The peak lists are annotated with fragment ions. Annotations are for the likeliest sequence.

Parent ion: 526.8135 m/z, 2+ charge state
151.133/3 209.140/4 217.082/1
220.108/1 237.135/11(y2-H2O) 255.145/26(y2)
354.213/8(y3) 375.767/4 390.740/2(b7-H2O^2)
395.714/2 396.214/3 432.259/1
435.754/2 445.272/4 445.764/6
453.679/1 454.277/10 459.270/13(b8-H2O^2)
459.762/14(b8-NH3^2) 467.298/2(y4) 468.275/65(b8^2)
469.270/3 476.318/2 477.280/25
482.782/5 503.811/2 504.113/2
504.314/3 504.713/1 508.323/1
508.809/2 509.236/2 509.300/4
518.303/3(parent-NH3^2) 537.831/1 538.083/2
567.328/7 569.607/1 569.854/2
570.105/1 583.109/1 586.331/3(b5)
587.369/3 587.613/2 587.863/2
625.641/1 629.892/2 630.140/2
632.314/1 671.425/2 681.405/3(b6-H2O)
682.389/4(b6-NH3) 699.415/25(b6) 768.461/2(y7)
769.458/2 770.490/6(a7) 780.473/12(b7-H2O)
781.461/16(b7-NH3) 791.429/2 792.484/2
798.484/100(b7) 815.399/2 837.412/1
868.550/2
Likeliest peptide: QRTSLIVHV
Confidence in the match: 0.99
Molecular formula: C46H81N15O13 | Mass error: -1.3 ppm | Explained intensity: 69% | From protein: Zinc finger protein OZF (ZNF146, Q15072) | Location: 195-203 | Organism: Homo sapiens | Order not shown by the fragments: Q1-R2, T3-L5

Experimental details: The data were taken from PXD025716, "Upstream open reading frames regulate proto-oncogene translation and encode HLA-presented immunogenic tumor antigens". This one is from Homo sapiens. Sample details: material: CD34-enriched hematopoietic progenitor cells from mobilized blood; clinical group: benign (no hematological malignancy); extract: HLA class I peptides (W6/32 immunoaffinity); method: nano-LC-MS/MS, Orbitrap Fusion Lumos, CID, positive. No protease step here; the peptides were measured undigested. The method of fragmentation was CID.